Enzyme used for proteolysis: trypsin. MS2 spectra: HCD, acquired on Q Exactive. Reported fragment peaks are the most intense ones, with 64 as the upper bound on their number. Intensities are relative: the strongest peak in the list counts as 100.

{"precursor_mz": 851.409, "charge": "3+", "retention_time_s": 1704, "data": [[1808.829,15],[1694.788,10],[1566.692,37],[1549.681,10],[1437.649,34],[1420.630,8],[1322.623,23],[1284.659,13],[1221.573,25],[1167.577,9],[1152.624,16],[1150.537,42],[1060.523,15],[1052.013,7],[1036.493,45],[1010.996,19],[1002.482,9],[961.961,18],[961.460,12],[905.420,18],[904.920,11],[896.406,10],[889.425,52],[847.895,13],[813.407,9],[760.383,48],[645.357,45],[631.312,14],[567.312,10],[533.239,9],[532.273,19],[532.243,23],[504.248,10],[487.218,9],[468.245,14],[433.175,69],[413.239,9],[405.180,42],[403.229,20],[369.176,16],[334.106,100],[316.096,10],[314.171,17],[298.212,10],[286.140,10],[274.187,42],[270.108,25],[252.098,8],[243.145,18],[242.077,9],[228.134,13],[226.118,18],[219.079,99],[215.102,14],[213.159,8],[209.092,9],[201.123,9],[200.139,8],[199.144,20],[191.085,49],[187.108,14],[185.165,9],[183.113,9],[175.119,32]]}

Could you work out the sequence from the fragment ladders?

The uncharged mass of the precursor at m/z 851.409 (3+) is 2551.205 Da.

The y-ion series, read from the C-terminus, with a start of 19.018 (water plus a proton):
y1 175.119: +156.101 = R
y2 274.187: +99.068 = V
y3 403.229: +129.042 = E
y4 532.273: +129.044 = E
y5 645.357: +113.084 = L/I
y6 760.383: +115.026 = D
y7 889.425: +129.042 = E
y8 1036.493: +147.068 = F
y9 1150.537: +114.044 = N
y10 1221.573: +71.036 = A
y11 1322.623: +101.050 = T
y12 1437.649: +115.026 = D
y13 1566.692: +129.043 = E
y14 1694.788: +128.096 = K
y15 1808.829: +114.041 = N
Subtracting the last y ion from MH+: 743.38 = residues not identified by this step

From a start of one proton (1.007), the b ions read from the N-terminal end:
b2 219.079: +218.072 = a gap that fits A + M(+15.99), or M + S (order open)
b3 334.106: +115.027 = D
b4 433.175: +99.069 = V
b5 532.243: +99.068 = V
b6 631.312: +99.069 = V

From b 631.312, y 1808.829 and the neutral mass: 113.08 = L/I

What the steps support is [218.072]DVVVLNKEDTANFEDLEEVR; they leave the rest open. Any L could be I.

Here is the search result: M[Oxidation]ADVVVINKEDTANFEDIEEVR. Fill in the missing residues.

Gap 218.072 -> M[Oxidation]A (218.073)
The peptide's calculated mass is 2551.211 Da.

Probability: 99%
Fragment assignments: 334.11 is b3, 219.08 is b2, 433.18 is b4, 889.43 is y7, 191.09 is a2, 760.38 is y6, 645.36 is y5, 1036.49 is y8, 274.19 is y2, 1150.54 is y9, 405.18 is a4, 1566.69 is y13, 1437.65 is y12, 175.12 is y1, 1221.57 is y10, 270.11 is b3-CH4SO, 1322.62 is y11, 532.24 is b5, 199.14 is internal VV, 403.23 is y3, 532.27 is y4, 905.42 is y15(2+) isotope, 243.15 is internal NK, 961.96 is y16(2+) isotope, 314.17 is internal DVV, 369.18 is b4-CH4SO, 1060.52 is y18(2+), 1808.83 is y15, 468.25 is b5-CH4SO, 215.10 is internal DV, 187.11 is internal DV-CO, 631.31 is b6, 847.90 is y14(2+), 228.13 is internal IN, 961.46 is y16(2+), 904.92 is y15(2+), 286.14 is internal ADV, 1694.79 is y14, 504.25 is a5, 298.21 is internal VVV, 567.31 is b6-CH4SO, 316.10 is b3-H2O, 896.41 is y15-NH3(2+), 413.24 is internal DVVV, 487.22 is internal NKED, 185.17 is internal VI-CO, 1167.58 is y20(2+), 213.16 is internal VI, 1420.63 is y12-NH3, 200.14 is internal IN-CO, 1052.01 is y18-NH3(2+)